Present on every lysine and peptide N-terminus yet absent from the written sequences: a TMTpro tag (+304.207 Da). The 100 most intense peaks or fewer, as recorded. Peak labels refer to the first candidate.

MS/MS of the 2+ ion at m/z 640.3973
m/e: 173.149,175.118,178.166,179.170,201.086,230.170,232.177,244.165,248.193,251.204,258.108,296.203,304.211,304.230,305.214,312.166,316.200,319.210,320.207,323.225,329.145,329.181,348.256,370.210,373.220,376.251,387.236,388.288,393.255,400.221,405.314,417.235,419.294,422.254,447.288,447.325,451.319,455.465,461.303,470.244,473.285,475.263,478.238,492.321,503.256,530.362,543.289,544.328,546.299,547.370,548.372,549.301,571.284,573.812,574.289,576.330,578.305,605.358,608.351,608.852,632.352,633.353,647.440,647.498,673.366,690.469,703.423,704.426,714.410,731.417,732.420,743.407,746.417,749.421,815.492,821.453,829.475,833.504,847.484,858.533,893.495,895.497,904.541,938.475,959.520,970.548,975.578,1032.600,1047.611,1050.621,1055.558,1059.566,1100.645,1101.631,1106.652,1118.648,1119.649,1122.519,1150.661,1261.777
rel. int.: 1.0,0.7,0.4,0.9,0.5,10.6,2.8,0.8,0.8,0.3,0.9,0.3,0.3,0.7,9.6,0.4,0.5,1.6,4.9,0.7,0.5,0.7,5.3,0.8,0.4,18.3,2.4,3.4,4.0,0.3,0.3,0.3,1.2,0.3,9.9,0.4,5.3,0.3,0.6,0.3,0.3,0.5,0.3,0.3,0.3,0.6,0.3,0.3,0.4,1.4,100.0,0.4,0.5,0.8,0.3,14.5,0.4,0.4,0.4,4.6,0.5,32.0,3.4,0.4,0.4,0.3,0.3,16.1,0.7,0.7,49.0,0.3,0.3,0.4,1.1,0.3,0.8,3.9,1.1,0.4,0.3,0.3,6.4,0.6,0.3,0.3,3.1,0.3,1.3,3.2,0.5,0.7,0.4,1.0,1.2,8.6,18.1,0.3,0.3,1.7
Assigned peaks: 451.319 is y1 | 548.372 is y2 | 647.440 is y3 | 833.504 is y5 | 904.541 is y6 | 376.251 is b1 | 447.288 is b2 | 576.330 is b3 | 633.353 is b4 | 732.420 is b5 | 829.475 is b6 | 530.362 is y2-H2O | 815.492 is y5-H2O | 714.410 is b5-H2O | 348.256 is a1 | 419.294 is a2 | 605.358 is a4 | 704.426 is a5 | 201.086 is internal AE | 258.108 is internal AEG | 305.214 is tag ion
Peptide: AAEGVPK (0.99)
Theoretical neutral mass: 1278.7793 Da | Error: +0.6 ppm | Bond coverage: 6 of 6 | Protein match: Collagen alpha-3(VI) chain (Col6a3, E9PWQ3) | Protein positions: 544-550 | Organism: Mus musculus | Measured neutral mass: 1278.780 Da

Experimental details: The sample was obtained from Mus musculus. Sample conditions: strain: C57BL/6J; genotype: wild type; mixed in run: ages 6, 15, 24 and 30 months. Proteolysis was carried out with trypsin. Instrument | Orbitrap Fusion Lumos.